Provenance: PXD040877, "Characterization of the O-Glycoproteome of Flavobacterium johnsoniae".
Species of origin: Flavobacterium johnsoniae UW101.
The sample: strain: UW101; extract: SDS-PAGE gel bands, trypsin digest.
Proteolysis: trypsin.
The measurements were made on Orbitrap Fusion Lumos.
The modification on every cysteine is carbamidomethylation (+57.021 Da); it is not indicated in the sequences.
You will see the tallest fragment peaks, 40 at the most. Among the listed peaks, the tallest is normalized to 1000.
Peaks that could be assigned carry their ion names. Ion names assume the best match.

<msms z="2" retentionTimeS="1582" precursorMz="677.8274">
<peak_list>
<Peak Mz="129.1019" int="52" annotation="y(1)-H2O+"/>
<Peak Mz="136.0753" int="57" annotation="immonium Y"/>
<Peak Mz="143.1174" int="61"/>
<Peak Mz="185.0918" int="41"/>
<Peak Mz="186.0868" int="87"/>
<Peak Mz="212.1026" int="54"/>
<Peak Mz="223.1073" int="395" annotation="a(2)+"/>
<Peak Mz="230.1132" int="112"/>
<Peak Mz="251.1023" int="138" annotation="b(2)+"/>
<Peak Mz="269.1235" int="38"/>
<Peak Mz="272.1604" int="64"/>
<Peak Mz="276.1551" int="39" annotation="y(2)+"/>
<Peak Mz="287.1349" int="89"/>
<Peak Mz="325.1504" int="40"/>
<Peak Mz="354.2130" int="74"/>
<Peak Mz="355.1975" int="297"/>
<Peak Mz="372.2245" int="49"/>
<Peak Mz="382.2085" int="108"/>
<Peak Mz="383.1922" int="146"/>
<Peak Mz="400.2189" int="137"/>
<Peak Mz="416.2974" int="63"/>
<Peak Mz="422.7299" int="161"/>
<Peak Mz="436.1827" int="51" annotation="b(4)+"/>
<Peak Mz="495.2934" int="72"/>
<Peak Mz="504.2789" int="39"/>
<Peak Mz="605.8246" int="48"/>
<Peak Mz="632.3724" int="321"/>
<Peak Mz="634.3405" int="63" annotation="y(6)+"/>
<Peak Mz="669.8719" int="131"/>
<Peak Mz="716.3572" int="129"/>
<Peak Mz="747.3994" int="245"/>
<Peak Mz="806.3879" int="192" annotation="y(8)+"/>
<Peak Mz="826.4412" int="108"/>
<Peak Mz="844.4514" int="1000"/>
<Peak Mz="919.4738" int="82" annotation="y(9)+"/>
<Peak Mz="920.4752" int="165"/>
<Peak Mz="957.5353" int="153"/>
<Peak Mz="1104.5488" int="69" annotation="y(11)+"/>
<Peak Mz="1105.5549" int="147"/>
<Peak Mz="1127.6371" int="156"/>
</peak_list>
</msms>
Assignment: SYGQLGDGTSIEK
Certainty: 90%
Modifications: none
Chemical formula: C57H91N15O23
Calculated monoisotopic mass: 1353.6412 Da
Error: -0.7 ppm
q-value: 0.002
Protein match: Regulator of chromosome condensation, RCC1 (Fjoh_1189, A5FKP6)
Position in protein: 348-360
Neutral mass: 1353.640 Da
Peptide ends: one end was not made by the enzyme
Stretches of unproven order: S1-Y2, G3-Q4, G6-D7, G8-I11, E12-K13